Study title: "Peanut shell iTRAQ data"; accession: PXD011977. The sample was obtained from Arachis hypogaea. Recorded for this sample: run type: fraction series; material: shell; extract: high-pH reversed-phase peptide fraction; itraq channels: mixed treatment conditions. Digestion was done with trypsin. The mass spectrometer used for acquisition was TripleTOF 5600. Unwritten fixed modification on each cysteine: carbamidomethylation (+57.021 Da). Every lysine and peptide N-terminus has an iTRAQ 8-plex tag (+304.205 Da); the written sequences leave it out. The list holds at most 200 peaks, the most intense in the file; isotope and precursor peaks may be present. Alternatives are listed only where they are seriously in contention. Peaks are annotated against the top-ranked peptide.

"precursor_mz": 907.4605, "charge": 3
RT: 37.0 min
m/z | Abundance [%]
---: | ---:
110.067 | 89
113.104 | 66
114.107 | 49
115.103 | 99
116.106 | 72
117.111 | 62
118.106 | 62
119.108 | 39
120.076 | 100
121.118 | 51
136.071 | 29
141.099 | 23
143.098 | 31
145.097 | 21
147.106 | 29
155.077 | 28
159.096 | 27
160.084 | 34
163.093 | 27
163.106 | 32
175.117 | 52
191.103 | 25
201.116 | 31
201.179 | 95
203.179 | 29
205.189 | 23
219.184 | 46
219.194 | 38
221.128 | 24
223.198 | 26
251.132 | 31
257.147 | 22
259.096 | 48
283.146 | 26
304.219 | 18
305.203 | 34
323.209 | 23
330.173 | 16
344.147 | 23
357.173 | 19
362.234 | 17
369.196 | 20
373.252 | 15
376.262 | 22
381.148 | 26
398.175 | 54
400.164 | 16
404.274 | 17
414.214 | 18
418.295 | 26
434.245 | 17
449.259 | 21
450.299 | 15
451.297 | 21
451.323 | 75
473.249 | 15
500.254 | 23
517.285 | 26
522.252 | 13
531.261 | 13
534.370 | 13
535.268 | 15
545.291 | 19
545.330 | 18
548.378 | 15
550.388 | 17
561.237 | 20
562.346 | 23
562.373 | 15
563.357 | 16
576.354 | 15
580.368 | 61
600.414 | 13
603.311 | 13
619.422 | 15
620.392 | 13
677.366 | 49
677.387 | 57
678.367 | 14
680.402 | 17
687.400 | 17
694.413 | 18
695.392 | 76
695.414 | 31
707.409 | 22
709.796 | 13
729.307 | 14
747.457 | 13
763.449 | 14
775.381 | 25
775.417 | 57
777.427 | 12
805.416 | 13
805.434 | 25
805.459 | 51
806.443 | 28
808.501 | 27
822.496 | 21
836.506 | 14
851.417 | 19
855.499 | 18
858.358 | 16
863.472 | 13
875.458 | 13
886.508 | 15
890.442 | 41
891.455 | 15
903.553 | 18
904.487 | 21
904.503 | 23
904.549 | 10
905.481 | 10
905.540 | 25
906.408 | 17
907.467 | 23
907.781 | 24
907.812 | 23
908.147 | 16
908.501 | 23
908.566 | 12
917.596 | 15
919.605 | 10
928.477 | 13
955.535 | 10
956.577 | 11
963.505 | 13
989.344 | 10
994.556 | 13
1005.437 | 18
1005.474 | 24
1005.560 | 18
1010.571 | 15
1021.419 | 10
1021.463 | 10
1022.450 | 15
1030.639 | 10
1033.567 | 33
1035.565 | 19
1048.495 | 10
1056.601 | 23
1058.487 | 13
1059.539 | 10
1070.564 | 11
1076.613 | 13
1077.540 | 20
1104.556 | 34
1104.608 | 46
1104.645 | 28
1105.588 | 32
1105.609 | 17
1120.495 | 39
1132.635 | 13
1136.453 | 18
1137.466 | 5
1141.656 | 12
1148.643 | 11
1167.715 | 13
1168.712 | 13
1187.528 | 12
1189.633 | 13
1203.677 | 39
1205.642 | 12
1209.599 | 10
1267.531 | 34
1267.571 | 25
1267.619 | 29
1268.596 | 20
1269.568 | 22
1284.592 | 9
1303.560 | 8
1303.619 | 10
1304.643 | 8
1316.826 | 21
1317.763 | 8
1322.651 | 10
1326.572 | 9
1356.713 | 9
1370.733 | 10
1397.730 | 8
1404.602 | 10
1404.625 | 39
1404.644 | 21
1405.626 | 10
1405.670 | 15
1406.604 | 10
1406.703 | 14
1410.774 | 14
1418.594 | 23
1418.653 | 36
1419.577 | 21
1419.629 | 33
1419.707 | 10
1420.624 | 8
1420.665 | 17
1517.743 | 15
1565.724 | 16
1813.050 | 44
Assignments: tag reporter at 113.10; tag reporter at 114.11; tag reporter at 115.10; tag reporter at 116.11; tag reporter at 117.11; tag reporter at 118.11; tag reporter at 119.11; tag reporter at 121.12; y1 at 175.12; b1 at 362.23; b2 at 449.26; b3 at 562.35; b4 at 677.39; y6 at 775.38; b5 at 805.43; b6-18 at 886.51; b6 at 904.50; y8 at 1005.44; b7 at 1033.57; y9 at 1120.50; b19^2 at 1209.60; y10 at 1267.53; y11 at 1404.63; y11+i at 1405.63
Best match: GSIDQVEAVIHFDDDTEELQR (high, 90%)
Mods: only the fixed ones
Chemical formula: C109[13C]7H182N31[15N]O43
Mass error: +13.0 ppm
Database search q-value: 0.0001
Protein: COP9 signalosome complex subunit 4 (Ahy_A05g024316, A0A444Z4W5)
Position in protein: 349-369
Organism: Arachis hypogaea